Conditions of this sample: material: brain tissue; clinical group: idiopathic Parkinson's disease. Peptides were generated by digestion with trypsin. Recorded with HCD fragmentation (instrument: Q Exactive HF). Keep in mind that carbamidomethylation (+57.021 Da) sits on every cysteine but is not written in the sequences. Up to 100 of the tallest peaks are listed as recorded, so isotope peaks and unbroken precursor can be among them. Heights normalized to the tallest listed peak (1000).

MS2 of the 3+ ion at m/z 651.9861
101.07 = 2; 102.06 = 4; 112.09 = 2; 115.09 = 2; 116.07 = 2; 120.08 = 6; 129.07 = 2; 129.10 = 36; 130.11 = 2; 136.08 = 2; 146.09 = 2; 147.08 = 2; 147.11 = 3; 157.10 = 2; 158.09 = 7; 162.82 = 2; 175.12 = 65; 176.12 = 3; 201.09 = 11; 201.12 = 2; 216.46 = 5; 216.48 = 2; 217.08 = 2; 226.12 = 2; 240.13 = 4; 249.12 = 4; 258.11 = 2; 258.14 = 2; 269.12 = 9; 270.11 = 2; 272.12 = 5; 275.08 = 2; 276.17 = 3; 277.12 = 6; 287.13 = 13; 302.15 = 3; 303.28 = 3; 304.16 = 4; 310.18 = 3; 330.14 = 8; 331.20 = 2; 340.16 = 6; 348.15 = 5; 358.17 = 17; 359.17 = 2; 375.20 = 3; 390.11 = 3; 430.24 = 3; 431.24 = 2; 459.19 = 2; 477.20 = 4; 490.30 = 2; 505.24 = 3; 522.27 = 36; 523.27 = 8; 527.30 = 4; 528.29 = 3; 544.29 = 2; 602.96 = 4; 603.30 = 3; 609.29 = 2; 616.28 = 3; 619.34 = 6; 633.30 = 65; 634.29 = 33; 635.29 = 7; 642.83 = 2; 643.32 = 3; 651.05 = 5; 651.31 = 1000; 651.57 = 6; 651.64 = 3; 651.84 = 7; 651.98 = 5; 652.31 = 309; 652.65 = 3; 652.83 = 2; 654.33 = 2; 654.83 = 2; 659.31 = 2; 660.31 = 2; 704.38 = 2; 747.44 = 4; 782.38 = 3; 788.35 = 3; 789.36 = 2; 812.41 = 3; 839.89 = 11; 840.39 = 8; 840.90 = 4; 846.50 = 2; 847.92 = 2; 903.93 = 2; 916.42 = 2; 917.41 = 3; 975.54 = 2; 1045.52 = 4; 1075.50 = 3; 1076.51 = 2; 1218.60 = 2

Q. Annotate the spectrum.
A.
  102.06 immonium E
  112.09 immonium R-NH3
  120.08 immonium F
  158.09 y1-NH3
  175.12 y1
  176.12 y1 isotope
  276.17 b2
  310.18 y5 2+
  490.30 y4
  544.29 y9-NH3 2+
  602.96 y15 3+
  603.30 y15 3+ isotope
  619.34 y5
  651.98 parent 3+
  659.31 b11-H2O 2+
  747.44 y6
  782.38 y13 2+
  839.89 y14 2+
  840.39 y14 2+ isotope
  840.90 y14 2+ 2nd isotope
  846.50 y7
  903.93 y15 2+
  975.54 y8

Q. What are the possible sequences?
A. FKDSEENEEVKETTLR
Posterior probability: 0.99